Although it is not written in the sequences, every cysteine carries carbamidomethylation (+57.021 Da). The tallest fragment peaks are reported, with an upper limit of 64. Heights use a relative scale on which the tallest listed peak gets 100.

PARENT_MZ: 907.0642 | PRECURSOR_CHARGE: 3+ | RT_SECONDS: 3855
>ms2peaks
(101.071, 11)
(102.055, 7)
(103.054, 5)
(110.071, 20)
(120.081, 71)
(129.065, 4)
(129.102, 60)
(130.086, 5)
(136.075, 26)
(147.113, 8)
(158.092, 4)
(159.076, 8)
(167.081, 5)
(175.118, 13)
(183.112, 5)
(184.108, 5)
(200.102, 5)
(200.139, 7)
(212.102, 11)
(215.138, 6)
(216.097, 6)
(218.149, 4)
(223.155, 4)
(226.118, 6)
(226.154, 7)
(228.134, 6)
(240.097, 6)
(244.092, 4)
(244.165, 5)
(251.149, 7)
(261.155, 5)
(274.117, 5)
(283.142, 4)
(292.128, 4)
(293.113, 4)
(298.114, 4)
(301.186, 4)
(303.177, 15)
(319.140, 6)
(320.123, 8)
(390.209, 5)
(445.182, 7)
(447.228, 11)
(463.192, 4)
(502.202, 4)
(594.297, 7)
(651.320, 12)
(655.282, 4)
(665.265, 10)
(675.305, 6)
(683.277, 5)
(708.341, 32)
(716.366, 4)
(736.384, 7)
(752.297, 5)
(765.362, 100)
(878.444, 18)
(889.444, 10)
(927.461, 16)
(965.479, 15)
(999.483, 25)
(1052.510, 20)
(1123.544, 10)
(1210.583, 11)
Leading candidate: no confident match
Precursor neutral mass: 2718.171 Da

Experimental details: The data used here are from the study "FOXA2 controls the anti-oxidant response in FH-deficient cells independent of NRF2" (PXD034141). Organism: Mus musculus. Experimental condition: strain: Fh1-/- clone 1 cell line; material: cells; genotype: Fh1 knockout; time: 48 hours culture; extract: RIME immunoprecipitation, on-bead tryptic digest. Protease for the digest: trypsin. Acquired on Q Exactive HF with HCD.